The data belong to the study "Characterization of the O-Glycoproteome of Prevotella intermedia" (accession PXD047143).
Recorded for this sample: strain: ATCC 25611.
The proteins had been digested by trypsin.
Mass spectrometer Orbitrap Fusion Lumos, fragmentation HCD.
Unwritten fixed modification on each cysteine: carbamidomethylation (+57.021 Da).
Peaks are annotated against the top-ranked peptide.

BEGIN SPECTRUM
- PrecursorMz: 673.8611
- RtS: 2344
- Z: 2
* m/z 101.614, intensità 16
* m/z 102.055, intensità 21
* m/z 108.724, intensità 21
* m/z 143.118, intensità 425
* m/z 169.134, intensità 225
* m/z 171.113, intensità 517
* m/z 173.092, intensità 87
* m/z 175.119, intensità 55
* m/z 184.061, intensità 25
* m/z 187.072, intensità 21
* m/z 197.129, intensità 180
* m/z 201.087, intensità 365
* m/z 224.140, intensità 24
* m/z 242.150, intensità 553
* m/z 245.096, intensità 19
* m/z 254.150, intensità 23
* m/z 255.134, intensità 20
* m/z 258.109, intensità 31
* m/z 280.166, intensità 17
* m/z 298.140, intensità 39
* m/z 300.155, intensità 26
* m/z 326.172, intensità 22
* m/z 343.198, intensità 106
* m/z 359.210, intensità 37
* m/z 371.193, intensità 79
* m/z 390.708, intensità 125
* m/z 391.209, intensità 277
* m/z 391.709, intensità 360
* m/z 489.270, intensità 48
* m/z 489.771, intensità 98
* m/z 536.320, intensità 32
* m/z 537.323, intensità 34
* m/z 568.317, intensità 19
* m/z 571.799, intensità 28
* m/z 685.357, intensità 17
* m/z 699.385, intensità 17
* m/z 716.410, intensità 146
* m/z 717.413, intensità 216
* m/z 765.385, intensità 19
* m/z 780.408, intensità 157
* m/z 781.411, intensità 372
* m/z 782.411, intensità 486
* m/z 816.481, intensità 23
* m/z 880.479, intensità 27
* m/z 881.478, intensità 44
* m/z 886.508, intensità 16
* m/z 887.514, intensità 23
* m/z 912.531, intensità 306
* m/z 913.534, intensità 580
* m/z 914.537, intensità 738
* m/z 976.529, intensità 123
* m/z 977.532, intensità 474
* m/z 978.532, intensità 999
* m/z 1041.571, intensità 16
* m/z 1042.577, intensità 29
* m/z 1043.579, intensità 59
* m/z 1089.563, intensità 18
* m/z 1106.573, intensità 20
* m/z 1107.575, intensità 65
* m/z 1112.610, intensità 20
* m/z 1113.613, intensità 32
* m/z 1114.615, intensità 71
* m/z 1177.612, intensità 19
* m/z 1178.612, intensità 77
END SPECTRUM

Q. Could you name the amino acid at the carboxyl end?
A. Residue: arginine (R).

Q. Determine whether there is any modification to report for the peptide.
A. Yes, the peptide bears oxidation on M8.

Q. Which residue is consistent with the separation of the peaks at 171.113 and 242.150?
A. A residue mass of 71.037, that of alanine (A), matches the observed gap of 71.037.

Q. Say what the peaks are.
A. 175.119 (y1) | 536.320 (y4) | 780.408 (y6) | 390.708 (y6++) | 976.529 (y8) | 171.113 (b2) | 242.150 (b3) | 371.193 (b4) | 716.410 (y6-CH4SO) | 912.531 (y8-CH4SO) | 1041.571 (y9-CH4SO) | 1112.610 (y10-CH4SO) | 224.140 (b3-H2O) | 143.118 (a2) | 343.198 (a4) | 298.140 (int(AEP)) | 326.172 (int(EPV)) | 102.055 (immonium E)

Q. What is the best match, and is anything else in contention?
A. GIAEPVPM(+15.99)TFIR (99%)

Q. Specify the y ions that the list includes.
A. y1, y4, y6 and y8.